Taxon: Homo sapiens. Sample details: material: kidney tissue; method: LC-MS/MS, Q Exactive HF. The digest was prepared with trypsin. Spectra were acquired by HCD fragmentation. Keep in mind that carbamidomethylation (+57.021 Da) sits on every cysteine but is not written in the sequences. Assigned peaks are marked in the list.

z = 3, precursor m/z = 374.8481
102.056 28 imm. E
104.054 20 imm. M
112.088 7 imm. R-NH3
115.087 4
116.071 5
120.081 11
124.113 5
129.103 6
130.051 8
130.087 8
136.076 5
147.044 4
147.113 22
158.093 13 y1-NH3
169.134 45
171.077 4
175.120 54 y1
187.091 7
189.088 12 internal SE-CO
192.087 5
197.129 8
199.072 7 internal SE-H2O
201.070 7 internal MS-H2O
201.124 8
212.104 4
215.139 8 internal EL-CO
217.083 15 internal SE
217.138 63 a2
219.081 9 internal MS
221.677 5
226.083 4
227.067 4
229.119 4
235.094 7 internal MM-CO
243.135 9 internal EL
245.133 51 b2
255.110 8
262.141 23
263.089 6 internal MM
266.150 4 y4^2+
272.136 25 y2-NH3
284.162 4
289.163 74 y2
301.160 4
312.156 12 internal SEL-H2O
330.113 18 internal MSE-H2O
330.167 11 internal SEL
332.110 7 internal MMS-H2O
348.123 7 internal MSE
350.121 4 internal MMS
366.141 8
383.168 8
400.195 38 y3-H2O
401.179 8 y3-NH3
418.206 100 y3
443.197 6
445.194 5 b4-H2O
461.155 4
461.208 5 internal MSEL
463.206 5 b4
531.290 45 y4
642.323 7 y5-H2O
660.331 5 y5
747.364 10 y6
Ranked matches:
1. LMMSELENR: very strong
Modified residues: none | Molecular formula: C45H79N13O16S2 | Theoretical neutral mass: 1121.5209 Da | Source protein: Adenylate kinase 4, mitochondrial (AK4, P27144) | Protein positions: 72-80 | Species: Homo sapiens | Measured neutral mass: 1121.522 Da